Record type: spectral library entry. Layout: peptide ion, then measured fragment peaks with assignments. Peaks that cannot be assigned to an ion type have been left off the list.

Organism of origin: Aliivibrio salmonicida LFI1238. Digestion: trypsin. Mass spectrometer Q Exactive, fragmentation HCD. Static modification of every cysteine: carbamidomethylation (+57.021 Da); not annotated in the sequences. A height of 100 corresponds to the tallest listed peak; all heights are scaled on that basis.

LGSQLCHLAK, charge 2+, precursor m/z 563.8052
[86.10]=100 <L/I immonium>; [129.10]=36 <y_1-H2O>; [147.11]=30 <y_1>; [84.08]=28 <K-NH3 immonium>; [171.11]=24 <b_2>
[130.09]=20 <y_1-NH3>; [101.07]=19 <Q immonium>; [218.15]=19 <y_2>; [628.32]=16 <y_5>; [741.41]=16 <y_6>
[110.07]=15 <H immonium>; [216.10]=15 <internal-SQ>; [84.04]=13 <Q-NH3 immonium>; [507.26]=12 <y_9++>; [468.29]=11 <y_4>
[426.72]=9 <y_7-NH3++>; [251.15]=8 <internal-HL>; [478.75]=8 <y_8++>; [143.12]=8 <a_2>; [200.14]=7 <y_2-H2O>
[411.18]=7 <internal-LCH>; [331.23]=7 <y_3>; [298.10]=6 <internal-CH>; [469.75]=6 <y_8-H2O++>; [796.38]=5 <b_7>
[240.13]=5 <b_3-H2O>; [435.24]=5 <y_7++>; [368.19]=4 <b_4-H2O>; [386.20]=4 <b_4>
Match probability: 0.99

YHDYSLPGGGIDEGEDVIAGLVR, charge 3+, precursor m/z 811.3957
[515.33]=100 <y_5>; [628.41]=88 <y_6>; [1028.57]=79 <y_10>; [779.33]=77 <b_6>; [444.29]=65 <y_4>
[842.51]=56 <y_8>; [1272.64]=56 <y_12>; [497.24]=55 <internal-PGGGID>; [761.32]=51 <b_6-H2O>; [301.13]=48 <b_2>
[727.48]=47 <y_7>; [175.12]=47 <y_1>; [416.16]=36 <b_3>; [201.12]=34 <internal-SL>; [1157.62]=34 <y_11>
[269.12]=33 <internal-PGGG>; [1047.45]=30 <b_10>; [971.55]=25 <y_9>; [245.08]=23 <internal-DE>; [827.43]=23 <y_17++>
[229.12]=21 <internal-ID>; [257.16]=19 <y_2-NH3>; [382.21]=19 <internal-PGGGI>; [302.10]=18 <internal-DEG>; [274.19]=18 <y_2>
[648.24]=18 <b_5-H2O>; [751.34]=17 <a_6>
Match probability: 0.99